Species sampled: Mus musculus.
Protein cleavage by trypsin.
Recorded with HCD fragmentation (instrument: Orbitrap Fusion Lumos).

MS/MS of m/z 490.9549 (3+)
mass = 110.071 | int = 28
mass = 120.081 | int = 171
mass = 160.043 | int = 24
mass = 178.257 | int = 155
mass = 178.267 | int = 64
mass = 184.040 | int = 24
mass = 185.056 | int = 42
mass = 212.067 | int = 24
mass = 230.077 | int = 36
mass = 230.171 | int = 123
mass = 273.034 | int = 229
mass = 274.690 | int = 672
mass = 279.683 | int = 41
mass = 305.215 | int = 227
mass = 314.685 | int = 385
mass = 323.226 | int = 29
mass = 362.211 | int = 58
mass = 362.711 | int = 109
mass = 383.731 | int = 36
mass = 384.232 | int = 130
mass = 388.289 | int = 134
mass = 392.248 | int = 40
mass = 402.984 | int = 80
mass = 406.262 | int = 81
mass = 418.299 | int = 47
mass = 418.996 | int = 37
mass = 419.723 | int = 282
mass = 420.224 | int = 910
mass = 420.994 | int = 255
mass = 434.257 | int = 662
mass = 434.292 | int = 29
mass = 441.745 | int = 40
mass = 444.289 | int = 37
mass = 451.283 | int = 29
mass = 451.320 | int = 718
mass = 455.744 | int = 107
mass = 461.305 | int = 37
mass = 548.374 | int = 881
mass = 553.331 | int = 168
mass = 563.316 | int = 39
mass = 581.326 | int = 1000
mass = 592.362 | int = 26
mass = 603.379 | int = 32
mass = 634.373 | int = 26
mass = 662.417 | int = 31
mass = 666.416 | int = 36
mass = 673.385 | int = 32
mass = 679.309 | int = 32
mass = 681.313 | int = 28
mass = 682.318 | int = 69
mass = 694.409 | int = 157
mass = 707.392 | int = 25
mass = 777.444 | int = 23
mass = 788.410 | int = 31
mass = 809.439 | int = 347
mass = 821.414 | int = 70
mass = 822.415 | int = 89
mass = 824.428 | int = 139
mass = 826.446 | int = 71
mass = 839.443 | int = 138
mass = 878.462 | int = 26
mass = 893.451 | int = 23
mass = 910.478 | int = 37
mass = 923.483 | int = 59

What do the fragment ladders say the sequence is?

Neutral mass 1469.843 Da (precursor m/z 490.9549, 3+).

y-ion series, C-terminus onward, starting at 19.018 (water plus a proton):
y1 451.320: +432.302 = K(+304.21)
y2 548.374: +97.054 = P
y3 662.417: +114.043 = N
y4 777.444: +115.027 = D
From: last y ion; to: whole peptide (MH+); difference: 693.41 = a stretch that the mass alone does not identify

The b ions, taken from the N-terminus, build up from a proton (1.007):
b1 434.257: +433.250 = E with the terminal +304.21
b2 581.326: +147.069 = F
b3 694.409: +113.083 = L/I
b4 809.439: +115.030 = D
b5 923.483: +114.044 = N
Final b -> MH+ less water: 529.36 = tentatively K(+304.21) + P, order unknown

Assigned peptide [TMTpro]-EFIDNPK[TMTpro], theoretical mass 1469.838 Da. Telling L from I takes more than these masses.

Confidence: 99%
Assigned peaks: 120.081 = imm F, 230.077 = DN internal, 274.690 = y(2)(2+), 305.215 = cleaved tag, 406.262 = a(1), 434.257 = b(1), 434.292 = y(1)-NH3, 451.320 = y(1), 548.374 = y(2), 553.331 = a(2), 563.316 = b(2)-H2O, 581.326 = b(2), 662.417 = y(3), 666.416 = a(3), 694.409 = b(3), 777.444 = y(4), 809.439 = b(4), 923.483 = b(5)